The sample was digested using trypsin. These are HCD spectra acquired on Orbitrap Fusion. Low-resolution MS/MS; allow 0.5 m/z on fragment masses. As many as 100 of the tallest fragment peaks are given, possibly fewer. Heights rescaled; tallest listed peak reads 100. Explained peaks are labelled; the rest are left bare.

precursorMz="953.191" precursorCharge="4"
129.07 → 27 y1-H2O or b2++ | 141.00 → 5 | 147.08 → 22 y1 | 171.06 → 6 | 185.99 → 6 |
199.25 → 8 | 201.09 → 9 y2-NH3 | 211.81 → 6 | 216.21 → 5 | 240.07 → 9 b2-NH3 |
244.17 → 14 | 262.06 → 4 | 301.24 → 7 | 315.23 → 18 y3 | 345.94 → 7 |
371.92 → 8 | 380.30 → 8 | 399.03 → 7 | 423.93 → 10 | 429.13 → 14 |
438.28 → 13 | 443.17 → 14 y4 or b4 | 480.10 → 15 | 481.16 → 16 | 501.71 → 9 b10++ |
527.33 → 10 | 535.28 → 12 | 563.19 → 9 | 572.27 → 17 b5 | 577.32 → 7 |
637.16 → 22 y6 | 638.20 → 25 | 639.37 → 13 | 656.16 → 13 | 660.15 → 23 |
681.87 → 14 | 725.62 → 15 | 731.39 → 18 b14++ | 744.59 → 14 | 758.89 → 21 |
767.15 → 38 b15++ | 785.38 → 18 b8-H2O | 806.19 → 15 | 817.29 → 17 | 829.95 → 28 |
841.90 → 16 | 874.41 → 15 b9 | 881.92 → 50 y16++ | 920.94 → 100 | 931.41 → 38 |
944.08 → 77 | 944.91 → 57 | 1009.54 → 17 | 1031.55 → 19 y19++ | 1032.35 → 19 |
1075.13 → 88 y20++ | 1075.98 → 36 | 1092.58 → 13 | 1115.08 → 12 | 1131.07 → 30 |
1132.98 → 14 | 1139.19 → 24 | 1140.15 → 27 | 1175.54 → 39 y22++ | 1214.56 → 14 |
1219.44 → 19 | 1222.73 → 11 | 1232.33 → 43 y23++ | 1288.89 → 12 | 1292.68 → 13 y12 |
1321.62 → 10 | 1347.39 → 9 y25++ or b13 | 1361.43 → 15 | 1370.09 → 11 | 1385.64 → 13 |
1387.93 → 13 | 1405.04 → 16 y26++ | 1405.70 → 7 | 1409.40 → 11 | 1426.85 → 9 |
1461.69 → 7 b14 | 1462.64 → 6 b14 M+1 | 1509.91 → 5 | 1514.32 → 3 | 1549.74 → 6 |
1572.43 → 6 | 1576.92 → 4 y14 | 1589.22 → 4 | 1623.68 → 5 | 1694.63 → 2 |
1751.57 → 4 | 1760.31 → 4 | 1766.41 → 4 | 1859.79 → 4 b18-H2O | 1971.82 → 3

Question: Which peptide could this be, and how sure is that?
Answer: KQGEESGSAQDTENAESEAVGEFHEEKTPAPPQPAK [99%]

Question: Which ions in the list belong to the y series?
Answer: y1, y3, y6, y12, y14, y16, y19, y20, y22, y23 and y26.

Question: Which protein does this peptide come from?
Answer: LOC446286 protein (mtdh.S, Q4QR19), residues 438 to 473; number of other genes with the same peptide: 2.

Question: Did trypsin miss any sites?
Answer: The peptide has 2, after K1 and K27.